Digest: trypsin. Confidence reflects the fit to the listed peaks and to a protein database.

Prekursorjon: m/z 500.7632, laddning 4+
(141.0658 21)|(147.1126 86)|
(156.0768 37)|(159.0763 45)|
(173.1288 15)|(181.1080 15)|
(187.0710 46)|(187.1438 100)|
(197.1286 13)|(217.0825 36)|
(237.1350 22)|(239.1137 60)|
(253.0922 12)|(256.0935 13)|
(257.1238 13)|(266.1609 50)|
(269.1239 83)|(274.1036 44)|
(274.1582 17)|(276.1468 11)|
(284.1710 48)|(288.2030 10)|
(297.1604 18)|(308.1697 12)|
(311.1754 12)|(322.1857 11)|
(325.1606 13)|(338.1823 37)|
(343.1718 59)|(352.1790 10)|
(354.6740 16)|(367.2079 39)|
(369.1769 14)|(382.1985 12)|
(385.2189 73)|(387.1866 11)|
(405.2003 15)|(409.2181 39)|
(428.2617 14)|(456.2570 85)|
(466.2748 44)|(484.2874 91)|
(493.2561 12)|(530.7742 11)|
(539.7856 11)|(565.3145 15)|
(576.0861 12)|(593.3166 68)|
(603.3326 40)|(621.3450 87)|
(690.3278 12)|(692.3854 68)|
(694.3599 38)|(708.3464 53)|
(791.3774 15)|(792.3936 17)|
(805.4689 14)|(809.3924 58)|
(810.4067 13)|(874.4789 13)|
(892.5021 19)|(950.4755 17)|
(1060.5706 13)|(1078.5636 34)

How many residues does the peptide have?
Peptide length = 17 residues.

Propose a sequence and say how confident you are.
(+57.02)-ERLHDTIGESLAHVTHK, probability 0.90

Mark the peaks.
484.2874 y4+ | 621.3450 y5+ | 147.1126 y1+ | 456.2570 b3+ | 385.2189 y3+ | 593.3166 b4+ | 692.3854 y6+ | 239.1137 int TH | 343.1718 b2+ | 809.3924 b6+ | 708.3464 b5+ | 266.1609 y2-H2O+ | 284.1710 y2+ | 187.0710 b1+ | 159.0763 a1+ | 466.2748 y4-H2O+ | 274.1036 int GES | 603.3326 y5-H2O+ | 367.2079 y3-H2O+ | 409.2181 int SLAH | 338.1823 y6-NH3++ | 217.0825 int DT | 1078.5636 y10+ | 237.1350 int HV | 892.5021 y8+ | 297.1604 b4++ | 354.6740 b5++ | 791.3774 b6-H2O+ | 405.2003 b6++ | 428.2617 a3+ | 805.4689 y7+ | 874.4789 y8-H2O+ | 256.0935 int GES-H2O | 325.1606 b2-H2O+ | 308.1697 int AHV | 253.0922 int HD | 690.3278 b5-H2O+ | 311.1754 y5++ | 387.1866 int DTIG | 322.1857 int LAH | 530.7742 y10-H2O++ | 539.7856 y10++

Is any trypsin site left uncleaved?
The chain stayed uncut after R2, which makes 1.